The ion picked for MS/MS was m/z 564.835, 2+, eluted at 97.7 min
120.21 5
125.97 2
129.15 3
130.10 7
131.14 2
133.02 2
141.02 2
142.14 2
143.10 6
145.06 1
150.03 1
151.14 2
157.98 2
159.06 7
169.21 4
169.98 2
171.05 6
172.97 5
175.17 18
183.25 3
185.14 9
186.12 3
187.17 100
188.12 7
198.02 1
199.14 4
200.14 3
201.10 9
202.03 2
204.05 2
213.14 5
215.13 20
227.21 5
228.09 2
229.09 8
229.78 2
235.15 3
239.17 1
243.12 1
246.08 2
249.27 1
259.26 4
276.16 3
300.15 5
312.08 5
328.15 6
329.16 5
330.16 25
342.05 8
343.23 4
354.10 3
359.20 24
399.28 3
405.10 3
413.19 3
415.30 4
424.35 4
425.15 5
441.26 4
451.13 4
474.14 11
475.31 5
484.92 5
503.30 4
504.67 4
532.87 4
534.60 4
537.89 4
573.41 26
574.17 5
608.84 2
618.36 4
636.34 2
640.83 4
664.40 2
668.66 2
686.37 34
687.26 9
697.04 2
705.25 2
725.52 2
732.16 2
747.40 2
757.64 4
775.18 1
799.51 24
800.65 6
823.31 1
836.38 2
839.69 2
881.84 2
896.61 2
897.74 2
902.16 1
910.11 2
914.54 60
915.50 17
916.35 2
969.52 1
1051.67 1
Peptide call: TLDLLVDLAR (confidence 99%)
Monoisotopic mass: 1127.6550 Da
Matched intensity: 60%
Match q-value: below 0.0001
Source protein: Glucose-6-phosphate isomerase (pgi, A0R3N9)
Location: 60-69
Protein's organism: Mycolicibacterium smegmatis
Observed mass: 1127.655 Da
Stretches of unproven order: T1-L2
Fragment matches: y1 (175.17), y2 (246.08), y3 (359.20), y4 (474.14), y5 (573.41), y6 (686.37), y7 (799.51), y8 (914.54), b2 (215.13), b3 (330.16), y2-NH3 (229.09), b3-H2O (312.08), b4-H2O (425.15), a2 (187.17), a4 (415.30), y6 13C (687.26), y7 13C (800.65), y8 13C (915.50)

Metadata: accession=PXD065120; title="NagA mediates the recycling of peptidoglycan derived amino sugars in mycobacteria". The sample was sourced from Mycolicibacterium smegmatis. Experimental condition: material: whole cells; medium: Middlebrook 7H9; time: mid-exponential phase (OD600 0.8); genotype: nagA deletion mutant. Cleavage enzyme: trypsin. Instrument used: Orbitrap Fusion. Fragment masses are of low resolution, good to about 0.5 m/z.